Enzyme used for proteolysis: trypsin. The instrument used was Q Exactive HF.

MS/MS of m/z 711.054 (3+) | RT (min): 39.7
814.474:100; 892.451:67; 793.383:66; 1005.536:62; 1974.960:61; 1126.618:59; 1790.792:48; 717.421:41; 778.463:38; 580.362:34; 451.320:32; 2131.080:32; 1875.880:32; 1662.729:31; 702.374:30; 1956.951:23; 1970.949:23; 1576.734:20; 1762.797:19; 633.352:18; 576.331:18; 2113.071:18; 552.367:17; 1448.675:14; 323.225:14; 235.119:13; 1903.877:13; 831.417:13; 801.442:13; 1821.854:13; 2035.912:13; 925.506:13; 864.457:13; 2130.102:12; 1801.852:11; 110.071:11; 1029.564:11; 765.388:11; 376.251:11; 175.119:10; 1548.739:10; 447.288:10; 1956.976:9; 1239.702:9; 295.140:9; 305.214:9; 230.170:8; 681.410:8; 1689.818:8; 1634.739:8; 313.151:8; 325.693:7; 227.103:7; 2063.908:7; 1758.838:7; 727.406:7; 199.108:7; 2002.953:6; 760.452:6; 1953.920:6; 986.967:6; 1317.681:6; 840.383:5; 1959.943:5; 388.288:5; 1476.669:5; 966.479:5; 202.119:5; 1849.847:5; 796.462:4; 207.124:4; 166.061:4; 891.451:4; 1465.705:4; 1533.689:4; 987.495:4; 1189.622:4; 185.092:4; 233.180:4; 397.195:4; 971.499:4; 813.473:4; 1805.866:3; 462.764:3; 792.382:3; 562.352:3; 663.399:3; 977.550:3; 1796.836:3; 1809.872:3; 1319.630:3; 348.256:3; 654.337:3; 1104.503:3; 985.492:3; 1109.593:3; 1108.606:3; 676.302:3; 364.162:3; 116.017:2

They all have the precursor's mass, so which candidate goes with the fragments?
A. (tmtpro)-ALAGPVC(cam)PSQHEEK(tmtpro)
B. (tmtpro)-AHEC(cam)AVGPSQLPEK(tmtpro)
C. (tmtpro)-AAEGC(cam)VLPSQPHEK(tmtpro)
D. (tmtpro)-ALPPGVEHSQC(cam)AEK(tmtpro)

C

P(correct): 99%
Assigned peaks: 451.320 (y1 +K(tmtpro)), 580.362 (y2 +E), 717.421 (y3 +H), 814.474 (y4 +P), 1029.564 (y6 +SQ), 1126.618 (y7 +P), 1239.702 (y8 +L), 376.251 (b1 +(tmtpro)-A), 447.288 (b2 +A), 576.331 (b3 +E), 633.352 (b4 +G), 793.383 (b5 +C(cam)), 892.451 (b6 +V), 1005.536 (b7 +L), 1189.622 (b9 +PS), 1317.681 (b10 +Q), 562.352 (y2-H2O), 796.462 (y4-H2O), 925.506 (y5-NH3), 462.764 (y5-H2O++), 1108.606 (y7-H2O), 1109.593 (y7-NH3), 348.256 (a1), 765.388 (a5), 864.457 (a6), 185.092 (internal PS), 207.124 (internal PH-CO), 235.119 (internal PH), 295.140 (internal PSQ-H2O), 313.151 (internal PSQ), 364.162 (internal PHE), 676.302 (internal PSQPHE), 110.071 (imm H), 305.214 (cleaved tag)